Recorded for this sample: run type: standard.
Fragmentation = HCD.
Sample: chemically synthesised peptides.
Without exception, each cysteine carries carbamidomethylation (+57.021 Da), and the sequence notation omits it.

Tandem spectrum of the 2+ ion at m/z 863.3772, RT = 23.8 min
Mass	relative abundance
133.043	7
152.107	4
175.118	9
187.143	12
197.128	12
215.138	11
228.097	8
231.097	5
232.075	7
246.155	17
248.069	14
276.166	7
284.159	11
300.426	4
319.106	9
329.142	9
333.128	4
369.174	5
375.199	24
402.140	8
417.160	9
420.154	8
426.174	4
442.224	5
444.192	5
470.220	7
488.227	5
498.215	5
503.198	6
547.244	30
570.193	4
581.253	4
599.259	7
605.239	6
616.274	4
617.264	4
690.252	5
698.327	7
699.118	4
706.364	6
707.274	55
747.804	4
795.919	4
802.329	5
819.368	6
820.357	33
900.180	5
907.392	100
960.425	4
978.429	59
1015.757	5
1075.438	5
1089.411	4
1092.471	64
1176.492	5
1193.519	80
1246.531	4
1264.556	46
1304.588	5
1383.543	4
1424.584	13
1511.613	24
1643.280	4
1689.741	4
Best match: LTSCATNASICGDEAR 0.99
Chemical formula: C66H112N22O28S2; Mass error: -3.4 ppm; Bond coverage: 13 of 15; Neutral mass: 1724.740 Da; Order not shown by the fragments: L1-T2, G12-D13
Ions assigned: [(175.118, "y1"), (246.155, "y2"), (375.199, "y3"), (547.244, "y5"), (707.274, "y6"), (820.357, "y7"), (907.392, "y8"), (978.429, "y9"), (1092.471, "y10"), (1193.519, "y11"), (1264.556, "y12"), (1424.584, "y13"), (1511.613, "y14"), (215.138, "b2"), (819.368, "b8"), (690.252, "y6-NH3"), (960.425, "y9-H2O"), (1075.438, "y10-NH3"), (1176.492, "y11-NH3"), (1246.531, "y12-H2O"), (747.804, "y14-NH3²⁺"), (197.128, "b2-H2O"), (284.159, "b3-H2O"), (444.192, "b4-H2O"), (616.274, "b6-H2O"), (802.329, "b8-NH3"), (187.143, "a2"), (232.075, "internal-CA"), (248.069, "internal-SC"), (319.106, "internal-SCA"), (420.154, "internal-TSCA"), (133.043, "imm. C(cam)")]